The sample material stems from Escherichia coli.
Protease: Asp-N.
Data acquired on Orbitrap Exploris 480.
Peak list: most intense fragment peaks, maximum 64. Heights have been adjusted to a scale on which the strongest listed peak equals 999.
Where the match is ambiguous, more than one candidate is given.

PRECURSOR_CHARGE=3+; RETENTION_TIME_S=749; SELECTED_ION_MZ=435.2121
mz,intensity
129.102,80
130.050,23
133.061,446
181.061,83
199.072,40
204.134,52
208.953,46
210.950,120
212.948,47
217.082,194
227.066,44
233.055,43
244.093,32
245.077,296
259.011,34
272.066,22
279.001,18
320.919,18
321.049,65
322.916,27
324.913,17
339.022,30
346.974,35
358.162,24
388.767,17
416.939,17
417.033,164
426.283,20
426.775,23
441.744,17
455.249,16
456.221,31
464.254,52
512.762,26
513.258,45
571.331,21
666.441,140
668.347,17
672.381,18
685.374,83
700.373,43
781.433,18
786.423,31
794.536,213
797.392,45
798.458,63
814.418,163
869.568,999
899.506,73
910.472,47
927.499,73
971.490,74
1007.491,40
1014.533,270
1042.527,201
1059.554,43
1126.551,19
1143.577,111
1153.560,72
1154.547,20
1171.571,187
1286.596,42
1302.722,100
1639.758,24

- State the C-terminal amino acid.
  Asparagine (N)

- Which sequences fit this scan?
  DEINKRTNAEN
How sure: very strong, 99%

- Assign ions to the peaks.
  133.06 -> y(1) | 217.08 -> a(2) | 227.07 -> b(2)-H2O | 244.09 -> y(2)-H2O | 245.08 -> b(2) | 358.16 -> b(3) | 512.76 -> b(9)-H2O²⁺ | 513.26 -> b(9)-NH3²⁺ | 814.42 -> y(7)-H2O | 971.49 -> b(8) | 1014.53 -> a(9) | 1042.53 -> b(9) | 1059.55 -> y(9) | 1143.58 -> a(10) | 1153.56 -> b(10)-H2O | 1154.55 -> b(10)-NH3 | 1171.57 -> b(10)